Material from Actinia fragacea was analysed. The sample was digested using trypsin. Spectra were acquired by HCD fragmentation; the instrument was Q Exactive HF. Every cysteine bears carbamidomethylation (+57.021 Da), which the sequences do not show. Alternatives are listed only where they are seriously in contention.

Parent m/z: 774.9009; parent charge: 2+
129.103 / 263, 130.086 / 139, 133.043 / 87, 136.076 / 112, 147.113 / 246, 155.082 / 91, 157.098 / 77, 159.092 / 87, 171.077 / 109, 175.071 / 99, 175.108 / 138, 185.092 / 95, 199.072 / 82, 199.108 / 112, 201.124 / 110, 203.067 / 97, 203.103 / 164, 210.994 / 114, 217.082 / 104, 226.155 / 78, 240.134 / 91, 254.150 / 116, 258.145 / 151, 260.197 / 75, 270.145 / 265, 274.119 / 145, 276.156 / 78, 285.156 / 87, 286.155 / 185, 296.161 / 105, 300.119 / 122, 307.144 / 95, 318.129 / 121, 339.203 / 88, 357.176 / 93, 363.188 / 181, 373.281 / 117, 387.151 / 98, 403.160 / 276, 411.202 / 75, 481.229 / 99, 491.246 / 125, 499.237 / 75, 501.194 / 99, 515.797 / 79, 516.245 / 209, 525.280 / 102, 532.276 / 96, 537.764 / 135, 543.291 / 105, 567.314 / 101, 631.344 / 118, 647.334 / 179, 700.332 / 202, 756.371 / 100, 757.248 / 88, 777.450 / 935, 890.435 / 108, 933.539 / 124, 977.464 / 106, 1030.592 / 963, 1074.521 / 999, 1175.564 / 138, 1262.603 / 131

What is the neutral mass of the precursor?
Taking the proton mass 1.00728 off the m/z and then multiplying by 2 gives 1547.787 Da.

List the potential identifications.
1. TTDSNPGVPLSYAVK, 0.99

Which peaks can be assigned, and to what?
129.10 y1-H2O, 130.09 y1-NH3, 136.08 immonium Y, 147.11 y1, 175.11 a2, 185.09 b2-H2O, 203.10 b2, 254.15 internal PGV, 300.12 b3-H2O, 318.13 b3, 387.15 b4-H2O, 501.19 b5-H2O, 515.80 y10++, 532.28 internal PLSYA, 567.31 y5, 631.34 internal PLSYAV, 777.45 y7, 933.54 y9, 1030.59 y10

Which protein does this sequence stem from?
Sushi, von Willebrand factor type A, EGF and pentraxin domain-containing protein 1-like (LOC116298780, A0A6P8ID34, Actinia tenebrosa), residues 1413 to 1427.

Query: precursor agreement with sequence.
Calculated m/z: 774.8988; error: +2.7 ppm.